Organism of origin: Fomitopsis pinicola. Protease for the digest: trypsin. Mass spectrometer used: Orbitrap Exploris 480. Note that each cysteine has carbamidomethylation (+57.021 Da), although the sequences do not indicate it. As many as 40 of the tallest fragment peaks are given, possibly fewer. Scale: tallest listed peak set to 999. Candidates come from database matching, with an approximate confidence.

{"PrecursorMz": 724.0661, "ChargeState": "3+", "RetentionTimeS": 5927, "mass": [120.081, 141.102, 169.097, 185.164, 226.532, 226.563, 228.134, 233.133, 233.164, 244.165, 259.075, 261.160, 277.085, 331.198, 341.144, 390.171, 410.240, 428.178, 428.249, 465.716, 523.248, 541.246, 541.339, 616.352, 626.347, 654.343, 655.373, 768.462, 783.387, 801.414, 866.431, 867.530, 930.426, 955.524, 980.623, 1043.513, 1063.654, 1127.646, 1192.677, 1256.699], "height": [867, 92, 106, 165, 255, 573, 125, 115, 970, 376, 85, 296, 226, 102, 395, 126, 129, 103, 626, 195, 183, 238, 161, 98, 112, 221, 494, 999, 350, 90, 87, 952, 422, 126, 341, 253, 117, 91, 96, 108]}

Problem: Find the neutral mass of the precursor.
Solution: Computed: 2169.176 Da. Method: (m/z − 1.00728) × 3.

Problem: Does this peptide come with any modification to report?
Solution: Yep: oxidation on M11.

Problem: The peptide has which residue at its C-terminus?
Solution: It is lysine (K).

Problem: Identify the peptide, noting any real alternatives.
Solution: FLPAGDSLLEM[+15.9949]IVINLPSPK, very strong

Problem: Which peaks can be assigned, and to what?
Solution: 120.08 F immonium; 141.10 PA-CO internal; 169.10 PA internal; 228.13 IN internal; 233.16 a2; 244.17 y2; 259.08 EM[+15.9949]-H2O internal; 261.16 b2; 277.09 EM[+15.9949] internal; 331.20 y3; 341.14 PAGD internal; 390.17 LEM[+15.9949] internal; 410.24 y4-H2O; 428.18 PAGDS internal; 428.25 y4; 541.34 y5; 655.37 y6; 768.46 y7; 801.41 b8; 867.53 y8; 955.52 y18++; 980.62 y9; 1063.65 y10-CH4SO; 1127.65 y10; 1256.70 y11